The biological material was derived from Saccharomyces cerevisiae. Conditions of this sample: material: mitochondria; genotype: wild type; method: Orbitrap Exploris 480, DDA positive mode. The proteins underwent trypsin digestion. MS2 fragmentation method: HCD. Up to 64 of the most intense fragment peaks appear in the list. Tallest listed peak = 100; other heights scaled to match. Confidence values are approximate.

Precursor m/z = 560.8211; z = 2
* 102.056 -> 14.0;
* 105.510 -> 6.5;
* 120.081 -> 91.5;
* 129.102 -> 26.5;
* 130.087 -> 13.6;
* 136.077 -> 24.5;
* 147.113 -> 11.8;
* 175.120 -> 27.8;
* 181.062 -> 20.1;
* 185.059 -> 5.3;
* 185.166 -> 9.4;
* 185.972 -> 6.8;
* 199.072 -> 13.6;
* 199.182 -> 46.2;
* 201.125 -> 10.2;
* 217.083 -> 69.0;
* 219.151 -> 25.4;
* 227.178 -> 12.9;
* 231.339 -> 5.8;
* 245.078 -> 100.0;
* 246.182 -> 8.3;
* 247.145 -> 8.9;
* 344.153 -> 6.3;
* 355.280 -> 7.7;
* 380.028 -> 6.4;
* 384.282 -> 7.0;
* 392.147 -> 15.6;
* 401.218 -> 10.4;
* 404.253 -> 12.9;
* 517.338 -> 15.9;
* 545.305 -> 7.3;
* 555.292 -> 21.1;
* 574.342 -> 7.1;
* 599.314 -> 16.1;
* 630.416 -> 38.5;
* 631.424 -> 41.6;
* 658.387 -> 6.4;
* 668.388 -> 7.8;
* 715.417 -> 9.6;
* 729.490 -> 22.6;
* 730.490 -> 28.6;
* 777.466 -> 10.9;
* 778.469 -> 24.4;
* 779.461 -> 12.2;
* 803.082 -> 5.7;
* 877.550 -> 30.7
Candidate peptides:
* DEFVILGTVK (firm, 99%)
Elemental formula: C52H85N11O16; Error: +9.0 ppm; Intensity explained: 58%; Backbone bonds with an ion: 7 of 9; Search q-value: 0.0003; Protein's organism: Saccharomyces cerevisiae; Residues whose order the peaks leave open: D1-E2, G7-T8
Peak labels: y1 +K at 147.113, y2 +V at 246.182, y4 +GT at 404.253, y5 +L at 517.338, y6 +I at 630.416, y7 +V at 729.490, b2 +DE at 245.078, b3 +F at 392.147, y1-H2O at 129.102, y1-NH3 at 130.087, a2 at 217.083, IL-CO internal at 199.182, TV internal at 201.125, FV-CO internal at 219.151, IL internal at 227.178, FV internal at 247.145, imm(E) at 102.056, imm(F) at 120.081